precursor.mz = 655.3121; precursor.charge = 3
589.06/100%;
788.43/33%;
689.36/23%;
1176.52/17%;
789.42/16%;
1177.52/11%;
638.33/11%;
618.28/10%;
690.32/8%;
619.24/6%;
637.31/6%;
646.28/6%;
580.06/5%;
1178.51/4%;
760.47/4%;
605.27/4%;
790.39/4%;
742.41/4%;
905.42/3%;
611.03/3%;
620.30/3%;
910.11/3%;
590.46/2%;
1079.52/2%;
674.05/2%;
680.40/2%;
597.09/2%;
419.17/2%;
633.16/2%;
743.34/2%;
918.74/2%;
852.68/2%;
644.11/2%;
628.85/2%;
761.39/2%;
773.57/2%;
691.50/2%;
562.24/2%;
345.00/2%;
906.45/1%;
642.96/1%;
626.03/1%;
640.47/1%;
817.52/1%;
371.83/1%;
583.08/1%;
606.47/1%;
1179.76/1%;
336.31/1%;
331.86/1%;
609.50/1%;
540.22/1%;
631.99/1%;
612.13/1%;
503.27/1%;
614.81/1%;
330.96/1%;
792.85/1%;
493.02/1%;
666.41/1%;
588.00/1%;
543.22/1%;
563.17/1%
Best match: RAGAFDAVPC(pam)YHWSAGGK
Match confidence: 90%
Modifications: propionamide on C10
Share of listed intensity explained: 75%
Bond coverage: 8 of 17
Source protein: Monofunctional C1-tetrahydrofolate synthase, mitochondrial (Mthfd1l, Q3V3R1)
Residues: 818-835
Taxon: Mus musculus
Neutral mass: 1962.914 Da
Order taken from the database: R1-D6, S14-K18
Ions assigned:
419.17 → y5
605.27 → y6
742.41 → y7
905.42 → y8
1079.52 → y9
1176.52 → y10
589.06 → y10(2+)
638.33 → y11(2+)
674.05 → y12(2+)
618.28 → b6
689.36 → b7
788.43 → b8
680.40 → b12(2+)
760.47 → a8
606.47 → y6+i
690.32 → b7+i
743.34 → y7+i
789.42 → b8+i
906.45 → y8+i
1177.52 → y10+i

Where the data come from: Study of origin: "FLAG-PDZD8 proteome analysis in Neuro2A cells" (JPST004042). The sample is from Mus musculus. Experimental condition: strain: Neuro2A; material: cells; extract: anti-FLAG immunoprecipitate, SDS-PAGE separated. enzyme=trypsin. MS used: LTQ Orbitrap. Fragment m/z values are accurate only to about 0.5.